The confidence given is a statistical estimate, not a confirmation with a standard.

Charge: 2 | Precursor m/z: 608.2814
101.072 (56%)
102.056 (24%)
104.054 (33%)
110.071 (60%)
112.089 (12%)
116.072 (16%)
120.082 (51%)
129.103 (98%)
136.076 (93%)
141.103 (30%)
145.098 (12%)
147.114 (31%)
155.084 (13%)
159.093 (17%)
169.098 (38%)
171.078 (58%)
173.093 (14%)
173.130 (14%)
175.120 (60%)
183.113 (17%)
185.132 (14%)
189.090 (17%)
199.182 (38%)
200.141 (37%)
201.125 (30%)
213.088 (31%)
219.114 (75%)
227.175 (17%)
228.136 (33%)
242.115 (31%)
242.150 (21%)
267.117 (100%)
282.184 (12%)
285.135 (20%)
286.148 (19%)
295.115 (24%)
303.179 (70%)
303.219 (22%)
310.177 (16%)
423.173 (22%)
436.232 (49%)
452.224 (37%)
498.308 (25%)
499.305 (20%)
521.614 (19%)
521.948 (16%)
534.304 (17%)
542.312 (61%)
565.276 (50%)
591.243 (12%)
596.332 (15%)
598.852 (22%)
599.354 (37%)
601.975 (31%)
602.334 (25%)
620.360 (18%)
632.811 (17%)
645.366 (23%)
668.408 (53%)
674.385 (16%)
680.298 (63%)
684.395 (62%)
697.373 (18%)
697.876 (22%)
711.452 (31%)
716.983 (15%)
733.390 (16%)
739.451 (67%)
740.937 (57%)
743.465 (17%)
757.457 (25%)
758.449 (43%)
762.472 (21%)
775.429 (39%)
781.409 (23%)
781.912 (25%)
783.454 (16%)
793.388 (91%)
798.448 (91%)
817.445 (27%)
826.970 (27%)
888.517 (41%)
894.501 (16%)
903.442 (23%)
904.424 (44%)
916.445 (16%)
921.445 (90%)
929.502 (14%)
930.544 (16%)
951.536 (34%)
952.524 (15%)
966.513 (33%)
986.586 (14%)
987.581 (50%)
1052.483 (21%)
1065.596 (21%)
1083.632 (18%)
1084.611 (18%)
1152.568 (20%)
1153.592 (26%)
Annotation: y1 175.120; y2 303.179; y4 565.276; y5 680.298; y6 793.388; y7 921.445; y8 1052.483; b2 295.115; b3 423.173; y7-H2O 903.442; y7-NH3 904.424; y7-H2O++ 452.224; a2 267.117; immonium Q 101.072; immonium M 104.054; immonium R-NH3 112.089; immonium F 120.082; immonium Y 136.076
Top candidate: YMQLDFDQR - 0.99
Formula: C53H78N14O17S
Monoisotopic mass: 1214.5390 Da
Explained intensity: 29%
Bond coverage: 7 of 8
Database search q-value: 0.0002
Source protein: 1,4-alpha-glucan branching enzyme GlgB (glgB, A0A8S0Y483)
Order not shown by the fragments: F6-D7

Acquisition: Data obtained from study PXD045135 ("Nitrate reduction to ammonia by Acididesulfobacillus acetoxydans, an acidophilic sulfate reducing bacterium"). Taxonomy: Acididesulfobacillus acetoxydans. Acididesulfobacillus acetoxydans, an acidophilic sulfate reducer, was grown with nitrate or sulfate as electron acceptor to find enzymes of dissimilatory nitrate reduction to ammonium. Comparative proteomics of four biological replicates per condition was performed. Conditions of this sample: strain: DSM 29876; material: cells; medium: anoxic basal medium with glycerol and yeast extract; time: mid-exponential phase; treatment: nitrate as electron acceptor (20 mM nitrate). Protein cleavage by trypsin. Mass spectrometer Orbitrap Exploris 480, fragmentation HCD.